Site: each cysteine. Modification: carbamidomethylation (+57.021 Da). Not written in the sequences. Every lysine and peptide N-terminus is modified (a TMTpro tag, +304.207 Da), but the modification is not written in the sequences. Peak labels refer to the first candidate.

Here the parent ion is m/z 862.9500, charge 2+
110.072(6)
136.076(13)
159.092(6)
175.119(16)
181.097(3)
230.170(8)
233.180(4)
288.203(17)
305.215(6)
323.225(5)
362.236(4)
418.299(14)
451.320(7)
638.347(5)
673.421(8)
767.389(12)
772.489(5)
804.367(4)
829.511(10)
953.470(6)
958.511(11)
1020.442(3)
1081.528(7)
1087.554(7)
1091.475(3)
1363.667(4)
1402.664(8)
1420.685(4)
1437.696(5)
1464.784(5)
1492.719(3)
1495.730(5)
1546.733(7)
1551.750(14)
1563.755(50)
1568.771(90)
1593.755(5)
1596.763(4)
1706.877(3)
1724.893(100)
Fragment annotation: [(159.092, "Imm-W"), (175.119, "y1"), (288.203, "y2"), (305.215, "intact tag"), (362.236, "b1"), (638.347, "b3"), (767.389, "b4"), (953.470, "b5"), (958.511, "y7"), (1081.528, "b6"), (1087.554, "y8"), (1363.667, "y10"), (1437.696, "b9"), (1724.893, "parent")]
Call: GFEEWQLNEIR, probability 0.99
PTMs: only the fixed ones
Calculated mass: 1723.8854 Da
Bonds covered: 7 of 10
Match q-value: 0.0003
From protein: Alpha-actinin-4 (ACTN4, A0A9F5IVS1)
Residues: 312-322
Precursor neutral mass: 1723.885 Da

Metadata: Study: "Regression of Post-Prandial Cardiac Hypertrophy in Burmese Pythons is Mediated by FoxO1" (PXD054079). Species: Python bivittatus. The sample: material: heart ventricle tissue; mixed: pooled feeding timepoints (TMT multiplex). Digestion: trypsin. The instrument used was Q Exactive HF-X. Where isotope peaks gave a fragment's charge, it was converted to its singly charged m/z.